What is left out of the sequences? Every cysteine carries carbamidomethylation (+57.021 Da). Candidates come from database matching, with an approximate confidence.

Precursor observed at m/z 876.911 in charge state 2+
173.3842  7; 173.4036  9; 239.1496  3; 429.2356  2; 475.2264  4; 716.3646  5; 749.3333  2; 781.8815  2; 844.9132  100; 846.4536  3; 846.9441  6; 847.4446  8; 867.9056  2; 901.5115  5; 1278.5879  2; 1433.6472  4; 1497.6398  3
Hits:
#1 VRPVACFVM[+15.9949]SDENGR | uncertain, 60%
Identified fragments: {"239.15": "b2-NH3", "475.23": "y4", "749.33": "y13++", "844.91": "p-CH4SO++", "867.91": "p-H2O++", "1278.59": "b11", "1433.65": "y13-CH4SO", "1497.64": "y13"}

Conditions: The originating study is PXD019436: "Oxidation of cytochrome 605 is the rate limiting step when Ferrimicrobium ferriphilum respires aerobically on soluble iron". The sample is from Ferrimicrobium acidiphilum DSM 19497. Sample conditions: run type: fraction series; strain: DSM 19497; material: cells; fraction: basic reverse phase fraction 09. The protease used was trypsin. Acquisition details: instrument Orbitrap Fusion, fragmentation HCD.